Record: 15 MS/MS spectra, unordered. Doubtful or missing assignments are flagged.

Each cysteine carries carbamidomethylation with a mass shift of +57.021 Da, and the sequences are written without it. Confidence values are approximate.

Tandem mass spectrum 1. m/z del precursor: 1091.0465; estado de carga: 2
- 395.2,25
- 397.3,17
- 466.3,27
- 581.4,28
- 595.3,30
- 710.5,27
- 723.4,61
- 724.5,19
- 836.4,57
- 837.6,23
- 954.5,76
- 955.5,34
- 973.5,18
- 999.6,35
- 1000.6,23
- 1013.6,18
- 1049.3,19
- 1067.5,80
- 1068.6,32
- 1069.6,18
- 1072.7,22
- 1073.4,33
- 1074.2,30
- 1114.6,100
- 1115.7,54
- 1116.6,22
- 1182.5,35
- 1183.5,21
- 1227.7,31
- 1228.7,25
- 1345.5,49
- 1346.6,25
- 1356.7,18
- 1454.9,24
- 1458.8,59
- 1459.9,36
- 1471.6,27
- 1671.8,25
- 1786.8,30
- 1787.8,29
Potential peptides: {"[Acetyl]-LGLALAEDEIDYLQEAFTK": 0.90}
Formula: C99H153N21O34
Calculated monoisotopic mass: 2180.0889 Da
Stretches of unproven order: G2-A4, F17-K19
Fragment matches: y9 = 1114.6; b10 = 1067.5; b9 = 954.5; y6 = 723.4; b13 = 1458.8; y7 = 836.4; y9 iso1 = 1115.7; b12 = 1345.5; b13 iso1 = 1459.9; b11 = 1182.5; y8 = 999.6; b9 iso1 = 955.5; b10 iso1 = 1068.6; y10 = 1227.7; y5 = 595.3; b16 = 1786.8; b16 iso1 = 1787.8; b6 = 581.4; y12 = 1471.6; b7 = 710.5; y4 = 466.3; y14 = 1671.8; b12 iso1 = 1346.6; y3 = 395.2; y10 iso1 = 1228.7; y7 iso1 = 837.6; y8 iso1 = 1000.6; b11 iso1 = 1183.5; y6 iso1 = 724.5; y11 = 1356.7; y18 2+ = 1013.6; b4 = 397.3

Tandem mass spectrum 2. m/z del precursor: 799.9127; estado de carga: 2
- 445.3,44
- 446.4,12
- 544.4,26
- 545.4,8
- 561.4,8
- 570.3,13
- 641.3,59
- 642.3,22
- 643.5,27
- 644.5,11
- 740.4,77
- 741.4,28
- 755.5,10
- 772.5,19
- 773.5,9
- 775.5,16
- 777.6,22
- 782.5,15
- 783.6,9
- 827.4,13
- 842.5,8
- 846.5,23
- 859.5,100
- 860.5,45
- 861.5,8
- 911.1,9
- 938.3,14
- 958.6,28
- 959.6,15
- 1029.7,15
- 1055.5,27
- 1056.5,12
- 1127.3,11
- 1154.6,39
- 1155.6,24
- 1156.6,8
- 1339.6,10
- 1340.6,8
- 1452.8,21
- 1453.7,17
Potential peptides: {"ES[Dehydrated]IEEAVSEVVNALK": 0.35, "E[Dehydrated]SIEEAVSEVVNALK": 0.30, "ESIE[Dehydrated]EAVSEVVNALK": 0.15, "ESIEE[Dehydrated]AVSEVVNALK": 0.10}
Localization is not certain.
Fragment matches, assuming the first: y8 = 859.5; b7 = 740.4; b6 = 641.3; y8 iso1 = 860.5; y4 = 445.3; b11 = 1154.6; b7 iso1 = 741.4; y9 = 958.6; b10 = 1055.5; y6 = 643.5; y5 = 544.4; b11 iso1 = 1155.6; b6 iso1 = 642.3; b14 = 1452.8; y7 = 772.5; b14 iso1 = 1453.7; y10 = 1029.7; y9 iso1 = 959.6; b5 = 570.3; b8 = 827.4; y4 iso1 = 446.4; b10 iso1 = 1056.5; y7-NH3 = 755.5; b13 = 1339.6; y7 iso1 = 773.5; y8-NH3 = 842.5; y5 iso1 = 545.4; b13 iso1 = 1340.6

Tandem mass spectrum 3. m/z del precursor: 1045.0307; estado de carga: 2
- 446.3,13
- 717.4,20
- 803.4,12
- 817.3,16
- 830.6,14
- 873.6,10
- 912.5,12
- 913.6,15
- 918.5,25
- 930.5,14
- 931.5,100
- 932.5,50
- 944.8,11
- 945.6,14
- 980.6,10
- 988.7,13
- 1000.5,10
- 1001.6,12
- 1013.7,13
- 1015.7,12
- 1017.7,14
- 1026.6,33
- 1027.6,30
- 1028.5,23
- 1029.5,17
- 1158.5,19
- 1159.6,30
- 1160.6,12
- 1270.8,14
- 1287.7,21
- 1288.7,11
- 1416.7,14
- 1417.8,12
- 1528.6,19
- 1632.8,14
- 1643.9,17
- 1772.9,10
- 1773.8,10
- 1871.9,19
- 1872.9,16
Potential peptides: {"ISE[Methyl]LSEEQIDTLRDEVAK": 0.90}
Formula: C88H149N23O35
Calculated monoisotopic mass: 2088.0586 Da
Stretches of unproven order: S2-E3, S5-E6, I9-D10, R13-D14, A17-K18
Fragment matches: y8 = 931.5; y8 iso1 = 932.5; y10 = 1159.6; y11 = 1287.7; y6 = 717.4; b13 or y13-NH3 = 1528.6; b16 = 1871.9; b10 = 1158.5; b14 = 1643.9; b16 iso1 = 1872.9; y8-H2O or b8-NH3 = 913.6; b8 = 930.5; y7 = 830.6; y14 = 1632.8; y12 = 1416.7; y4 = 446.3; y17 2+ = 988.7; b8-H2O = 912.5; y10 iso1 = 1160.6; y12 iso1 = 1417.8; y11 iso1 = 1288.7; b15 = 1772.9; y15 2+ = 873.6; b15 iso1 = 1773.8

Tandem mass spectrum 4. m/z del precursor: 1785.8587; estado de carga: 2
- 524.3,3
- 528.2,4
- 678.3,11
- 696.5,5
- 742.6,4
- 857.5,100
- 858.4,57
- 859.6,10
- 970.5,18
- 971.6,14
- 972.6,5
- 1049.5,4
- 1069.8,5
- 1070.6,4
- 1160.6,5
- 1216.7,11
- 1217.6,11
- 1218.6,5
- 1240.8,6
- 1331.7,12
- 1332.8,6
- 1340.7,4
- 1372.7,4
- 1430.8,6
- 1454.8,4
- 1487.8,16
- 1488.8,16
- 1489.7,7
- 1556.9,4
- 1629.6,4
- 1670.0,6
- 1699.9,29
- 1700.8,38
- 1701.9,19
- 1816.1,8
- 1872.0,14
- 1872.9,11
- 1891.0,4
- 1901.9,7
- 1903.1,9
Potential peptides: {"EANN[Deamidated]LGIPVFAIVDTNSDPDGVDFVIPGNDDAIR": 0.35, "EAN[Deamidated]NLGIPVFAIVDTNSDPDGVDFVIPGNDDAIR": 0.35}
Localization is not certain.
Fragment matches, assuming the first: y8 = 857.5; y8 iso1 = 858.4; y16 iso1 = 1700.8; y16 = 1699.9; y9 = 970.5; y14 iso1 = 1488.8; y14 = 1487.8; b18 = 1872.0; y12 = 1331.7; b18 iso1 = 1872.9; y11 = 1216.7; y18 = 1901.9; b12 = 1240.8; y12 iso1 = 1332.8; b16 = 1670.0; y13 = 1430.8; b7-NH3 = 696.5; y10 = 1069.8; b14 = 1454.8; y10 iso1 = 1070.6

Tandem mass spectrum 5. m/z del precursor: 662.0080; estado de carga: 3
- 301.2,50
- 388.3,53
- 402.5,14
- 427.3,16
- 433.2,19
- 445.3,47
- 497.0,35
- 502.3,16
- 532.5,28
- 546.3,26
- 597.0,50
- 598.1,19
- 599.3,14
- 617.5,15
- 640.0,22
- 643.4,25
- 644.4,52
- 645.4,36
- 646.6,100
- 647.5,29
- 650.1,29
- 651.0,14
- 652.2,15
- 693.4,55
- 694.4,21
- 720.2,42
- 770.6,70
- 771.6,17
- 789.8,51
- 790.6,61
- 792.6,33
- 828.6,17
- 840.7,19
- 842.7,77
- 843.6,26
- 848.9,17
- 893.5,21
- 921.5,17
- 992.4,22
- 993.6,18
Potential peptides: {"[Delta:H(2)C(2)]-FLSQPFFVAEVFTGSPGK": 0.80}
Fragment matches: b11 2+ = 646.6; b15 2+ = 842.7; b13 2+ = 770.6; y7 = 693.4; y4 = 388.3; y3 = 301.2; b10 2+ = 597.0; y5 = 445.3; b12 2+ = 720.2; y10 2+ = 497.0; y8 = 792.6; b9 2+ = 532.5; y6 = 546.3; y10 or b8 = 992.4; y7 iso1 = 694.4; b7 = 893.5; y9 = 921.5; y5-H2O = 427.3; b4 = 502.3

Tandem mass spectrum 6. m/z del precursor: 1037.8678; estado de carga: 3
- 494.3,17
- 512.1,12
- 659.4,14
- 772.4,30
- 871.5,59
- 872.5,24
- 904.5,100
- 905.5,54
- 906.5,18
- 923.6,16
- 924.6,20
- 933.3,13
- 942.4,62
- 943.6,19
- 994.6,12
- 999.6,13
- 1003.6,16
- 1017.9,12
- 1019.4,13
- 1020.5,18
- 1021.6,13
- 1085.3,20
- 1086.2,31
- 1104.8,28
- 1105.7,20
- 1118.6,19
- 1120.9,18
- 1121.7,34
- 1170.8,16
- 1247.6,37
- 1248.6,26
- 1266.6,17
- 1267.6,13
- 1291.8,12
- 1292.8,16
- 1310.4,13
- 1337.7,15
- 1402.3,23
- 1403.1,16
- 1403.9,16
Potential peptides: {"[Acetyl]-DTGTIEIVAPLSGEIVNIEDVPDVVFAEK": 0.35}
Fragment matches: y8 = 904.5; b9 = 942.4; b8 = 871.5; y8 iso1 = 905.5; y11 = 1247.6; b7 = 772.4; b21 2+ = 1104.8; y11 iso1 = 1248.6; b8 iso1 = 872.5; y10 = 1118.6; b9 iso1 = 943.6; y4 = 494.3; y22 2+ = 1170.8; y9 = 1003.6; b6 = 659.4; b18 2+ = 933.3; y24 2+ = 1291.8

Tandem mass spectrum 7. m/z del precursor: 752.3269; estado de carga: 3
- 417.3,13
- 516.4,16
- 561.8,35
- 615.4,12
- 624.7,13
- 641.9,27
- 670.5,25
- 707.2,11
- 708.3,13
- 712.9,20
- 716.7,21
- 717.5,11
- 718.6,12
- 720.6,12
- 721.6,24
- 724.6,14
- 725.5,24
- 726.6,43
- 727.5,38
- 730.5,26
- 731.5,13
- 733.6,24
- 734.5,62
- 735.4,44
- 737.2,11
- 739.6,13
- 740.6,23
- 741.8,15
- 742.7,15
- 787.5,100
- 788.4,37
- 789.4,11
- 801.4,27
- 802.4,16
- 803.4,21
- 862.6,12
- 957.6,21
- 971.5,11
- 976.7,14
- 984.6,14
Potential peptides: {"M[Dioxidation]HVHDENNECGIGDVVEIR": 0.35}
Fragment matches: y7 = 787.5; y7 iso1 = 788.4; y6 = 730.5; y9 = 957.6; y4 = 516.4; b17 2+ = 984.6; y3 = 417.3; y6 iso1 = 731.5; y5 = 615.4

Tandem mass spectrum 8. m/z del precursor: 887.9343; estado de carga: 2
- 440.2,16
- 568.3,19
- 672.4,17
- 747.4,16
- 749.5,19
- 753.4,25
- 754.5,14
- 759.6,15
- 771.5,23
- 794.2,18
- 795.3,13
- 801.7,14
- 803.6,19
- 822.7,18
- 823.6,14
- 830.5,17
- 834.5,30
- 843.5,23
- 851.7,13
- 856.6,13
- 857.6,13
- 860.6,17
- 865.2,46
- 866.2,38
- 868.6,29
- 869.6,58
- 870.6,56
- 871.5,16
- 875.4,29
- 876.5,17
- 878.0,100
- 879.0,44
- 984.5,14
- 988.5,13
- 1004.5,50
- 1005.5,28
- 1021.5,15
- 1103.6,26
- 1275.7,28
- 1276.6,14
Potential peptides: none found

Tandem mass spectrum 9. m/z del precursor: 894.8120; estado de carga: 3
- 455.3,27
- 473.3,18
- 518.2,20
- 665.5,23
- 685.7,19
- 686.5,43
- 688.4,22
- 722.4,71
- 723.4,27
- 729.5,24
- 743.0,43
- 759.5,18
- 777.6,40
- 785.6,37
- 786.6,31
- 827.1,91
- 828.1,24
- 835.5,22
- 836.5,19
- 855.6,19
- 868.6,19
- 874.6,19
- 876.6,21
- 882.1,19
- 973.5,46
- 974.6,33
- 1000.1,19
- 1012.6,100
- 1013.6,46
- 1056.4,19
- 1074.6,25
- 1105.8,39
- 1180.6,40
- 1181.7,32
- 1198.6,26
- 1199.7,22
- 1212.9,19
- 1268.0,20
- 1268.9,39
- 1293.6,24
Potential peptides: {"[Delta:H(2)C(2)]-LFSVPNPGAAEDFLSVINPESLVIK": 0.35}
Fragment matches: y9 = 1012.6; b16-H2O 2+ = 827.1; y9 iso1 = 1013.6; b14 2+ = 743.0; b13 2+ = 686.5; b15-H2O 2+ = 777.6; b24 2+ = 1268.9; y21 2+ = 1105.8; y7 = 785.6; y11 or y23 2+ = 1198.6; y6 = 688.4; y19 2+ = 1000.1; b4 = 473.3

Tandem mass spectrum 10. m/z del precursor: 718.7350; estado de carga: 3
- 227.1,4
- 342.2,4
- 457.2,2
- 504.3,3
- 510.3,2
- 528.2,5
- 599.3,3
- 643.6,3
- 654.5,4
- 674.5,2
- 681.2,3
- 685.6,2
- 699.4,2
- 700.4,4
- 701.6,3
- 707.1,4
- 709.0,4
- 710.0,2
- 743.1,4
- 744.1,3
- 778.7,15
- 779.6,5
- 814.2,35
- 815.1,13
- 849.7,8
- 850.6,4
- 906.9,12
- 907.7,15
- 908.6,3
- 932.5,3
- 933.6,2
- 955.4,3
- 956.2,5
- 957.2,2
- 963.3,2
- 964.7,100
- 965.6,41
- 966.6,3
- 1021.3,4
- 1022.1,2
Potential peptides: {"LLDN[Deamidated]AAADLTAISGQKPLITK": 0.90}
Formula: C95H164N24O32
Calculated monoisotopic mass: 2153.1943 Da
Stretches of unproven order: L9-Q15, K16-K21
Fragment matches: y19 2+ = 964.7; y16 2+ = 814.2; y15 2+ = 778.7; y18 2+ = 906.9; y17 2+ = 849.7; b5 = 528.2; y20 2+ = 1021.3; b3 = 342.2; b2 = 227.1; y14 2+ = 743.1; b6 = 599.3; b5-H2O = 510.3; y13 2+ = 685.6; y6 = 699.4

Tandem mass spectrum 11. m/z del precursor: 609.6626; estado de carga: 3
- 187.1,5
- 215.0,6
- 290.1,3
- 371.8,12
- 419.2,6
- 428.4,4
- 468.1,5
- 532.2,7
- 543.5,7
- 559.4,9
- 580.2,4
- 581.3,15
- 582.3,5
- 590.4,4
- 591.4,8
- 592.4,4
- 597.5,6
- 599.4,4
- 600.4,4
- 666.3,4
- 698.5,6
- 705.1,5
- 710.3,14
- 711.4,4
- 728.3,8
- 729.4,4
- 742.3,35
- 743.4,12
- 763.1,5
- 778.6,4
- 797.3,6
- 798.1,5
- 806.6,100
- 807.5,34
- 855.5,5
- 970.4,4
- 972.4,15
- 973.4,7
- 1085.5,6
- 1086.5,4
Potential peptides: {"VGDPVIEFDLPLLEE[Methyl]K": 0.70, "VGDPVIEFDLPLLE[Methyl]EK": 0.15}
Localization is not certain.
Fragment matches, assuming the first: y6 = 742.3; b9 = 972.4; b6 = 581.3; b7 = 710.3; y6 2+ = 371.8; y6 iso1 = 743.4; y9 2+ = 559.4; y4 = 532.2; b9 iso1 = 973.4; b10 2+ = 543.5; b10 = 1085.5; y3 = 419.2; b6 iso1 = 582.3; b5 = 468.1; y7 = 855.5; y13 2+ = 778.6; y8 = 970.4; y7 2+ = 428.4; b10 iso1 = 1086.5; b7 iso1 = 711.4; y2 = 290.1

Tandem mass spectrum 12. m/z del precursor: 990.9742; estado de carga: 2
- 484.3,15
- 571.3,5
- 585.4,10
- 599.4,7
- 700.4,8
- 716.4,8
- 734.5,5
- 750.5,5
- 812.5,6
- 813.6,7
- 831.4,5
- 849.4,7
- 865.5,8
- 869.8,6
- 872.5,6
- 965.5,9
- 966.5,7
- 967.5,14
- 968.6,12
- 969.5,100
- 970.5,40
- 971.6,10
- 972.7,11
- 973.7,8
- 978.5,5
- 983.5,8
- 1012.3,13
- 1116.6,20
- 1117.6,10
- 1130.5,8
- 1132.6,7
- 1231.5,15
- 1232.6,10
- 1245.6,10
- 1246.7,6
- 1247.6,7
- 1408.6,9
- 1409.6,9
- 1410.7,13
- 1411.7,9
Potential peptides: no peptide assigned

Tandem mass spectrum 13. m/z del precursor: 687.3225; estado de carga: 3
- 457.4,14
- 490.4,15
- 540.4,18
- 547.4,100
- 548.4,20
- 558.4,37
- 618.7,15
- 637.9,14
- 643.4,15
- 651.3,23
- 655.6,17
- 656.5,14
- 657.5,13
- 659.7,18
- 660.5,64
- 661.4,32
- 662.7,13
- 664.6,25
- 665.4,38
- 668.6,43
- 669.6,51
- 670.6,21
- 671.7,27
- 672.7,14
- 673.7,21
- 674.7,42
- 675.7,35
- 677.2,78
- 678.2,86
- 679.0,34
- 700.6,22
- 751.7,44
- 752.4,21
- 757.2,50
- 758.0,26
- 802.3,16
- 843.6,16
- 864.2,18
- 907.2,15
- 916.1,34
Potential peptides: {"VEVETPEEN[Deamidated]TGDVIGDLSR": 0.85}
Formula: C85H138N22O37
Calculated monoisotopic mass: 2058.9593 Da
Stretches of unproven order: V1-E4, P6-D12, L17-R19
Fragment matches: y5 = 547.4; y6 = 660.5; y14 2+ = 751.7; b5 = 558.4; y6 iso1 = 661.4; b12 2+ = 651.3; y5 iso1 = 548.4; b5-H2O = 540.4; y15 2+ = 802.3; b16 2+ = 843.6; y6-NH3 = 643.4; y4 = 490.4

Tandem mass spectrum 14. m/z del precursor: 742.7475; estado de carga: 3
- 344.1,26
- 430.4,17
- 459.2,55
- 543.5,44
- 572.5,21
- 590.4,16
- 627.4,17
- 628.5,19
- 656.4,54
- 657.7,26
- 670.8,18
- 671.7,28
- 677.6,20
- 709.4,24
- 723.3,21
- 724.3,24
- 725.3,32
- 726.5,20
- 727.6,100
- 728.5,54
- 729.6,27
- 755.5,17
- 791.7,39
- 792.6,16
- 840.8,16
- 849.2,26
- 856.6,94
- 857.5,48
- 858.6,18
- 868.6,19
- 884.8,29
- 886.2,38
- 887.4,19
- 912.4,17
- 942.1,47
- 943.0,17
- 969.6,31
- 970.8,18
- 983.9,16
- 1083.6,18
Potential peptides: {"VD[Dehydrated]FDADKLKENLEALLVALK": 0.80, "VDFD[Dehydrated]ADKLKENLEALLVALK": 0.05}
Localization is not certain.
Fragment matches, assuming the first: y7 or y13 2+ = 727.6; y8 = 856.6; b4 = 459.2; y6 = 656.4; y8 iso1 = 857.5; y17 2+ = 942.1; y5 = 543.5; y14 2+ = 791.7; y9 = 969.6; y16 2+ = 884.8; y15 2+ = 849.2; b3 = 344.1; b10 2+ = 572.5; y17 3+ = 628.5; y9 iso1 = 970.8; y10 = 1083.6; y12 2+ = 670.8; y4 = 430.4; y16 3+ = 590.4

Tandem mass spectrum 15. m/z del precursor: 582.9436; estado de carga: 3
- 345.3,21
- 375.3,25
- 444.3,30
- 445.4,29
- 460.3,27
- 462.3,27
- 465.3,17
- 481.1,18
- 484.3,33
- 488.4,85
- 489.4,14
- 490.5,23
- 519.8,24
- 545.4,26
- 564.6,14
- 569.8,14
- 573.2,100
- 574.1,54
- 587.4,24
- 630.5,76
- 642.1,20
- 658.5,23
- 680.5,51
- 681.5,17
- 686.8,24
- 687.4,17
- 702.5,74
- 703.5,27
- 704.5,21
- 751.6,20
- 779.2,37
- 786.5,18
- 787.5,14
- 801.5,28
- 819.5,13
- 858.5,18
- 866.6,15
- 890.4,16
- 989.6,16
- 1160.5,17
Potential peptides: {"YDDAPNN[Deamidated]VAQAVIEAR": 0.35, "YDDAPN[Deamidated]NVAQAVIEAR": 0.25, "YDDAPNNVAQ[Deamidated]AVIEAR": 0.25}
Localization is not certain.
Fragment matches, assuming the first: y4 = 488.4; b12 2+ = 630.5; b10 2+ = 545.4; y3 = 375.3; y5 = 587.4; b13 2+ = 686.8; y6 = 658.5; y12 2+ = 642.1; b14 2+ = 751.6; y7 = 786.5; b4 = 465.3; b11 = 1160.5; b8 = 890.4; y4 iso1 = 489.4

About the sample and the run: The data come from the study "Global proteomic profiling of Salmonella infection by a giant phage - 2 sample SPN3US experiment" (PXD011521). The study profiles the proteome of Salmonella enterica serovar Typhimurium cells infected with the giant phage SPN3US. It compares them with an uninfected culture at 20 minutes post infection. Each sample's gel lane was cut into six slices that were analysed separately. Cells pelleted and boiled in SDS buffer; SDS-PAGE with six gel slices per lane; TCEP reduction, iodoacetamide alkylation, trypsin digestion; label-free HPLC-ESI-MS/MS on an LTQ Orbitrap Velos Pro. Digested with trypsin. MS instrument: LTQ Orbitrap Velos. The fragment scans are low resolution (about ±0.5 m/z).